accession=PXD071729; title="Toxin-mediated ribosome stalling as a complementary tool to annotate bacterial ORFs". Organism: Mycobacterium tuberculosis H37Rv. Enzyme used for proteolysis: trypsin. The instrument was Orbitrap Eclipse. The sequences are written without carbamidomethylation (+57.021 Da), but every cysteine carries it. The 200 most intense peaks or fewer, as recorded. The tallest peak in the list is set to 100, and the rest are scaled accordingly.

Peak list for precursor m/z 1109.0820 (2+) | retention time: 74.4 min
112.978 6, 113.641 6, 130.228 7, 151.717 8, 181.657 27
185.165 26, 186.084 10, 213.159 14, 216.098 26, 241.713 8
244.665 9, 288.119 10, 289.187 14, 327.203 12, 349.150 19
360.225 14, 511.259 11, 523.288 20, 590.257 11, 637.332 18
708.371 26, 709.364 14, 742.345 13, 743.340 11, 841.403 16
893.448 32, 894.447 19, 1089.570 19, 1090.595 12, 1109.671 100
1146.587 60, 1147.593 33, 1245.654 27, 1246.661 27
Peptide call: LVNTSSEAGLVGPVGQANYAAAK
Confidence: 0.99
PTMs: none
Intensity explained: 63%
Backbone bonds with an ion: 11 of 22
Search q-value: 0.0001
Protein: Hydroxyacyl-CoA dehydrogenase ChsB1 (chsB1, O53547)
Organism: Mycobacterium tuberculosis
Observed mass: 2216.149 Da
Stretches of unproven order: L1-V2, T4-L10, P13-V14, G15-Q16, A21-K23
Marked peaks:
185.165 a2
213.159 b2
216.098 internal NT
288.119 internal SEA
289.187 y3
327.203 b3
349.150 internal ANY
360.225 y4
523.288 y5
637.332 y6
708.371 y7
841.403 b9-H2O
893.448 y9
894.447 y9 iso1
1089.570 y11
1146.587 y12
1147.593 y12 iso1
1245.654 y13
1246.661 y13 iso1